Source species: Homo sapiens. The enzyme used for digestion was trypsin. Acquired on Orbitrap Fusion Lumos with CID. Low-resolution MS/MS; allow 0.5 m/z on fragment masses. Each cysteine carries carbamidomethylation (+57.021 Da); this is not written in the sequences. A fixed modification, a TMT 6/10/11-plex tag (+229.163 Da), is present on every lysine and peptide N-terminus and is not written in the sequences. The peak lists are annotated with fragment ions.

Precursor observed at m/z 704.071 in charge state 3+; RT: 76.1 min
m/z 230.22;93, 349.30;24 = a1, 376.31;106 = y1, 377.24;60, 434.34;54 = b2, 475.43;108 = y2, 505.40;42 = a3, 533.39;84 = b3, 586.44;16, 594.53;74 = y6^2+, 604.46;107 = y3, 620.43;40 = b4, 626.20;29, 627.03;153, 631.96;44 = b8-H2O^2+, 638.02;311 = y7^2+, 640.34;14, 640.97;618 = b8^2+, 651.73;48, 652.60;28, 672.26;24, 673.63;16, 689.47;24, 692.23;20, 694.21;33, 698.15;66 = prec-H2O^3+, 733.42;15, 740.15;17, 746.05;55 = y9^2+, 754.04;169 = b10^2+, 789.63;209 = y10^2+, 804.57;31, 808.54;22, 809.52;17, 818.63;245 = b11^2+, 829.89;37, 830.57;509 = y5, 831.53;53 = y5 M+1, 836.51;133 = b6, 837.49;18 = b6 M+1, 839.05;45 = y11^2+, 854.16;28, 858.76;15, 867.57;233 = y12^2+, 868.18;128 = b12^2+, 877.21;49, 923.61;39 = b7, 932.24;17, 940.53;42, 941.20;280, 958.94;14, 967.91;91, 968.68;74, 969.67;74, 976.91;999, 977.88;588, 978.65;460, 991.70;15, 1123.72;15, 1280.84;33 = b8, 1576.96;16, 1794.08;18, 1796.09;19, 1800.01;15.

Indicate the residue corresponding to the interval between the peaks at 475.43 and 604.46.
A gap of 129.03 fits glutamate (E), residue mass 129.04.

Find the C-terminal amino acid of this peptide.
K = lysine.

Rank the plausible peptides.
FGVSSESKPEEVK
Confidence in the match: 99%